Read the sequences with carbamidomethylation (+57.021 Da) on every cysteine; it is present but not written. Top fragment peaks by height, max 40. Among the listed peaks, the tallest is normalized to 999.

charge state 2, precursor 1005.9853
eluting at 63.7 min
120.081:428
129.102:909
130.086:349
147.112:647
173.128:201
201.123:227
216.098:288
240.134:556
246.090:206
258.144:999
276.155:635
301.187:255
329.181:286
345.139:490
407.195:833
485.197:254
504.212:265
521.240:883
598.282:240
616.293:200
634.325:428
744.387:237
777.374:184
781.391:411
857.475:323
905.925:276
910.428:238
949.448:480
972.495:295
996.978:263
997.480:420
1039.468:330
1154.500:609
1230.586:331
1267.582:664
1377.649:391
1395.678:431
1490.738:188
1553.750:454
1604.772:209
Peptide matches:
- ISGAEGTKLDEEFLNMEK	99%
Modifications: none
Monoisotopic mass: 2009.9616 Da
Error: -2.7 ppm
Matched intensity: 98%
Organism: Mus musculus
Precursor neutral mass: 2009.956 Da
Peak identities: 258.144 -> b3, 129.102 -> y1-18, 521.240 -> y4, 407.195 -> y3, 1267.582 -> y10, 147.112 -> y1, 276.155 -> y2, 1154.500 -> y9, 240.134 -> b3-18, 345.139 -> internal-SGAE, 949.448 -> y17(2+), 1553.750 -> y13, 1395.678 -> y11, 120.081 -> immonium F, 634.325 -> y5, 997.480 -> precursor-17(2+), 781.391 -> y6, 1377.649 -> b13, 130.086 -> y1-17, 1230.586 -> b12, 1039.468 -> y8, 857.475 -> b9, 972.495 -> b10, 216.098 -> internal-SGA, 329.181 -> b4, 905.925 -> y16(2+), 504.212 -> y4-17, 996.978 -> precursor-18(2+), 301.187 -> a4, 598.282 -> b7-18, 910.428 -> y7, 744.387 -> b8, 201.123 -> b2, 1604.772 -> b15, 246.090 -> internal-NM, 173.128 -> a2, 616.293 -> b7, 1490.738 -> b14, 777.374 -> y13(2+)

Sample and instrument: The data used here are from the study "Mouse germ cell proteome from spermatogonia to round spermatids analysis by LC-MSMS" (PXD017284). The sample is from Mus musculus. Sample details: material: male germ cells; time: round spermatids; fraction: fraction 1. The digest was prepared with trypsin. Acquired on Q Exactive HF with HCD.